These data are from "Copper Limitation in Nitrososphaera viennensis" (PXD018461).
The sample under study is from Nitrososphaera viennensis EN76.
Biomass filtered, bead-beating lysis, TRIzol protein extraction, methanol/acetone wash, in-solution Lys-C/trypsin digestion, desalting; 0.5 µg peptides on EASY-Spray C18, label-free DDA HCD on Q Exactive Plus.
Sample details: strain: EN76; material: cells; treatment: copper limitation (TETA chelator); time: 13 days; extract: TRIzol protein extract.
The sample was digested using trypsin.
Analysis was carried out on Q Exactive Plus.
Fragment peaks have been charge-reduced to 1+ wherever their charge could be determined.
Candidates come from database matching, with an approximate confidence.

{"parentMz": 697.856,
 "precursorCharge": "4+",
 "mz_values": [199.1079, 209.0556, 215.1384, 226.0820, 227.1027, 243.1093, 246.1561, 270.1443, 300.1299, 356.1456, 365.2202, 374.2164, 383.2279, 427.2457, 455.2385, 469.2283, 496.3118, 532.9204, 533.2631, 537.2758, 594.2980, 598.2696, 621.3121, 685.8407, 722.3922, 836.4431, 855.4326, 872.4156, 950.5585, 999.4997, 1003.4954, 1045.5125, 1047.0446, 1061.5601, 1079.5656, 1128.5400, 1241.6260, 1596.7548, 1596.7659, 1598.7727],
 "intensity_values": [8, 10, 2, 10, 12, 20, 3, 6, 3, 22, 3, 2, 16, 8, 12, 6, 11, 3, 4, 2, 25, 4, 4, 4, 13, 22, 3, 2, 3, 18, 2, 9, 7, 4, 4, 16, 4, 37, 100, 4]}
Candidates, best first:
  NQGFIHPATLIPEELEYNKGYQAR (confidence 0.99)
PTMs: none; Elemental formula: C126H190N34O38; Monoisotopic mass: 2787.3980 Da; Explained intensity: 80%; Cleavages seen: 14 of 23; Source protein: Fructose-1,6-bisphosphate aldolase/phosphatase (fbp, A0A060HR72); Location: 329-352; Species: Nitrososphaera viennensis; Precursor neutral mass: 2787.395 Da; Residues whose order the peaks leave open: N1-Q2, F4-L10, P12-E13, A23-R24
Identified fragments: y13+ = 1596.77; y5+ = 594.30; int(PEE) = 356.15; y7+ = 836.44; b2+ = 243.11; y8+ = 999.50; y9+ = 1128.54; int(PATL) = 383.23; y6+ = 722.39; int(PE) = 227.10; int(GFIH) = 455.24; int(PATLI) = 496.31; b2-NH3+ = 226.08; int(PE-CO) = 199.11; int(IPEE) = 469.23; int(PAT) = 270.14; y10++ = 621.31; y11++ = 685.84; b10+ = 1079.57; b10-H2O+ = 1061.56; int(PEELE) = 598.27; y10+ = 1241.63; y14++ = 855.43; y2+ = 246.16; y13+++ = 532.92; b3+ = 300.13; y4+ = 537.28; int(TL) = 215.14; y3+ = 374.22